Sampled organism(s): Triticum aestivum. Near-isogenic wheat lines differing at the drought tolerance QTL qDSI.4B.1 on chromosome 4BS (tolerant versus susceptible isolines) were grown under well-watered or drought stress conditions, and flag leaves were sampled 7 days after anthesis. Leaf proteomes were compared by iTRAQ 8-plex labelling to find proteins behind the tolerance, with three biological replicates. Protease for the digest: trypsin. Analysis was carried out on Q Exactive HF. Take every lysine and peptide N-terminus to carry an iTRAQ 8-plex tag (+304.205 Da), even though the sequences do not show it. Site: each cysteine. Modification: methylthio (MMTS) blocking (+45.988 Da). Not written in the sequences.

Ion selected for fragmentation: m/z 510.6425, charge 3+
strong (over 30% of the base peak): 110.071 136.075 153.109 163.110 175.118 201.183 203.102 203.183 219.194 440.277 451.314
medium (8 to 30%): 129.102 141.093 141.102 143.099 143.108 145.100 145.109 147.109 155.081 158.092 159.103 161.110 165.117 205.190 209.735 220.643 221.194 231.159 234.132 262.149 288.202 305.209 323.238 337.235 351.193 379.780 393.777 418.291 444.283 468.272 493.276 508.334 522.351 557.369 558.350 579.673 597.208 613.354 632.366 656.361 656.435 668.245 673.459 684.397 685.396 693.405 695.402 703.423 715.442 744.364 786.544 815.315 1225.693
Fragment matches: 231.159: b1 2+; 305.209: whole tag; 337.235: b3 2+; 393.777: b4 2+; 451.314: y1; 468.272: b5 2+; 508.334: y2; 557.369: b2-NH3; 656.435: b3-NH3; 673.459: b3; 744.364: y4; 786.544: b4
Leading candidate: RLVLCSGK
Match confidence: firm
Modified residues: only the fixed ones; Formula: C52[13C]14H120N18[15N]2O16S2; Precursor error: +0.9 ppm; Bonds covered: 6 of 7; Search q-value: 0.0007; Observed mass: 1528.906 Da; Order not fixed by the main ion series: L2-V3